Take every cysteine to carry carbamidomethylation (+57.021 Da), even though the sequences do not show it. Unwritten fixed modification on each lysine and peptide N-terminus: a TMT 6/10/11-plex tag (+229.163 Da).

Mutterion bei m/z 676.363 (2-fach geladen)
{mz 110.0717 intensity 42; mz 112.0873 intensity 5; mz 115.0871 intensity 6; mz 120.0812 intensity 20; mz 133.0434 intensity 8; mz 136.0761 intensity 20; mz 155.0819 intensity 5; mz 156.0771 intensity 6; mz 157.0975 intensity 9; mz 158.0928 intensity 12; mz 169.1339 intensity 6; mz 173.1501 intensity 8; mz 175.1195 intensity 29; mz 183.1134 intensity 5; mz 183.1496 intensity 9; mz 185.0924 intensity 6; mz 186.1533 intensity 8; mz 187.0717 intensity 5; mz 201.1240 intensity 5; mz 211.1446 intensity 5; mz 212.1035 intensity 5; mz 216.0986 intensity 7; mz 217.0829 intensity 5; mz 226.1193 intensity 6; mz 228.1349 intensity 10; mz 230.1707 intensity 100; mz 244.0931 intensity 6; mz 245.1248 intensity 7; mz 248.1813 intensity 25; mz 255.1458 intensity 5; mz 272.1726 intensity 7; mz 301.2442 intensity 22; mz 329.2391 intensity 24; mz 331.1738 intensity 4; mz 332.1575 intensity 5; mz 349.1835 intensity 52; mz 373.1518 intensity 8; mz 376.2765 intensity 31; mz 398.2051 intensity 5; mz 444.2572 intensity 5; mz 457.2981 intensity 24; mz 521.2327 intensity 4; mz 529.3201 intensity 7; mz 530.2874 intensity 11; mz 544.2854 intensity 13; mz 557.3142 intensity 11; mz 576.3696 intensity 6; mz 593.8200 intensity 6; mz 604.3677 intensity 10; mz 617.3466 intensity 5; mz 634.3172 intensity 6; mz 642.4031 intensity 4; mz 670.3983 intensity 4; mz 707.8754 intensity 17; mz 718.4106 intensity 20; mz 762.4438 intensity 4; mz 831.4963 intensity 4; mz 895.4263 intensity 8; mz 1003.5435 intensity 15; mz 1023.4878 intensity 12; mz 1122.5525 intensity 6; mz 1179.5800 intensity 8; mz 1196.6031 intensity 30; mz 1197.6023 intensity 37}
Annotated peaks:
175.1195 → y(1) +R
349.1835 → y(3) +SS
521.2327 → y(5) +GN(deam)
634.3172 → y(6) +L
895.4263 → y(8) +FN
1023.4878 → y(9) +Q
329.2391 → b(1) +V
457.2981 → b(2) +Q
604.3677 → b(3) +F
718.4106 → b(4) +N
831.4963 → b(5) +L
1003.5435 → b(7) +GN(deam)
158.0928 → y(1)-17
245.1248 → y(2)-17
331.1738 → y(3)-18
332.1575 → y(3)-17
301.2442 → a(1)
576.3696 → a(3)
112.0873 → imm R-17
120.0812 → imm F
230.1707 → intact tag
Hits:
1. VQFNLGN(deam)SSR - secure
Mods: deamidation on N7
Molecular formula: C55[13C]4H95N16[15N]O19
Matched intensity: 47%
Bond coverage: 7 of 9
From protein: SREBP regulating gene protein (Spring1, Q8BTG6)
Measured neutral mass: 1350.711 Da
Stretches of unproven order: G6-N7

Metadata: Material from Mus musculus was analysed. The sample: strain: C57BL/6J; material: pancreatic islets.